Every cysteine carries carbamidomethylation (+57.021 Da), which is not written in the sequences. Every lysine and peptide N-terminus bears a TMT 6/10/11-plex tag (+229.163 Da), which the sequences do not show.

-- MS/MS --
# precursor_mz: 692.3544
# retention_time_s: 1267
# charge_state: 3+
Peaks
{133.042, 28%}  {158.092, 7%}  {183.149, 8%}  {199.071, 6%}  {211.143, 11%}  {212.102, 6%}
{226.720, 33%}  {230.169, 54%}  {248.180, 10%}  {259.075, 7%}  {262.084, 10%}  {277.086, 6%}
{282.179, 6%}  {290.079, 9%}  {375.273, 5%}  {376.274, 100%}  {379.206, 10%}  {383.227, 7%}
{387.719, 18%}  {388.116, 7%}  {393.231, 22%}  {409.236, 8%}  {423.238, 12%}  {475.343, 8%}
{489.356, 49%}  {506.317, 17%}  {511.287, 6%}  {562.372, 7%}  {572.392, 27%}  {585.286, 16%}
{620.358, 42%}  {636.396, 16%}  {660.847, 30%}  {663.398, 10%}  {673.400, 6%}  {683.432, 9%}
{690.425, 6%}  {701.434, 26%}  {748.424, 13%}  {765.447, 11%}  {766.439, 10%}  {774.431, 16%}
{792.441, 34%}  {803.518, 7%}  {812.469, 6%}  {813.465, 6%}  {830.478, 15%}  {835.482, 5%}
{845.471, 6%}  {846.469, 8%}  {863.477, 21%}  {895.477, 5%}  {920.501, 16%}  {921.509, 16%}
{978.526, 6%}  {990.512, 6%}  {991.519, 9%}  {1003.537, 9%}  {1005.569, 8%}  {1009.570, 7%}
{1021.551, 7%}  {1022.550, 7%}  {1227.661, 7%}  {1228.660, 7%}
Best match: YLNATAGTCEEM[Oxidation]IK
Confidence in the match: 0.50
Not ruled out: YLNATAGTCEEM[Oxidation]LK (confidence 0.50)
The sequence fits with Ile and with Leu.
Neutral mass: 2074.041 Da
Assignments under the best match: {"immonium C(cam)": 133.042, "tag ion": 230.169, "EM[Oxidation]-H2O internal": 259.075, "TC internal": 262.084, "EM[Oxidation] internal": 277.086, "CE internal": 290.079, "y1": 376.274, "y4++": 383.227, "b1": 393.231, "y2": 489.356, "b2": 506.317, "y3-CH4SO": 572.392, "b3": 620.358, "y3": 636.396, "y4-CH4SO": 701.434, "b5-H2O": 774.431, "b5": 792.441, "y5-CH4SO": 830.478, "a6": 835.482, "b6-H2O": 845.471, "b6": 863.477, "b7": 920.501, "b7 M+1": 921.509, "y6-CH4SO": 990.512, "b8-H2O": 1003.537, "b8": 1021.551, "b8 M+1": 1022.550}

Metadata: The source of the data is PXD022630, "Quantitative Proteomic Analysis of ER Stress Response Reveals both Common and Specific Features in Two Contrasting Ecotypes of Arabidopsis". Derived from Arabidopsis thaliana. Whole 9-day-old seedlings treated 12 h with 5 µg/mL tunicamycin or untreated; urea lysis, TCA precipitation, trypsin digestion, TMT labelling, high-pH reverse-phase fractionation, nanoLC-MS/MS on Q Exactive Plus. The peptides result from digestion with trypsin. Fragmentation used: HCD.